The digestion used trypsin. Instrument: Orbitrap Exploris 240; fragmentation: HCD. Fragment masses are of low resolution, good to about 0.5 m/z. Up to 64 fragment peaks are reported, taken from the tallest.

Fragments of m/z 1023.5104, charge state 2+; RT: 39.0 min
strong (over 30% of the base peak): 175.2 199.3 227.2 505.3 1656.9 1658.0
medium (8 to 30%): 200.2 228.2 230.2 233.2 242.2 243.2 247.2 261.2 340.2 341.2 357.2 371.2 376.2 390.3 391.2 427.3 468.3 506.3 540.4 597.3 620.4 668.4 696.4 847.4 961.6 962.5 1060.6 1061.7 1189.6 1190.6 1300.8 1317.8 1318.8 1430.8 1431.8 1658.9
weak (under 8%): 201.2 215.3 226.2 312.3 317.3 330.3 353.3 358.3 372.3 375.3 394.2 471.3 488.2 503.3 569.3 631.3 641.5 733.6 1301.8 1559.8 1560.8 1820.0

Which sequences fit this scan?
IIYPELQEVNNLDNTDR - firm

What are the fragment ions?
m/z 175.2: y1+
m/z 199.3: a2+
m/z 227.2: b2+
m/z 390.3: b3+
m/z 391.2: y3+
m/z 488.2: y4-NH3+
m/z 505.3: y4+
m/z 506.3: y4+ M+1
m/z 620.4: y5+
m/z 733.6: y6+
m/z 847.4: y7+
m/z 961.6: y8+
m/z 962.5: y8+ M+1
m/z 1060.6: y9+
m/z 1061.7: y9+ M+1
m/z 1189.6: y10+
m/z 1190.6: y10+ M+1
m/z 1317.8: y11+
m/z 1318.8: y11+ M+1
m/z 1430.8: y12+
m/z 1431.8: y12+ M+1
m/z 1559.8: y13+
m/z 1560.8: y13+ M+1
m/z 1656.9: y14+
m/z 1658.0: y14+ M+1
m/z 1820.0: y15+

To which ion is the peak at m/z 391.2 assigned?
The signal at m/z 391.2 is annotated y3+: the last 3 residues (TDR), charge 1+.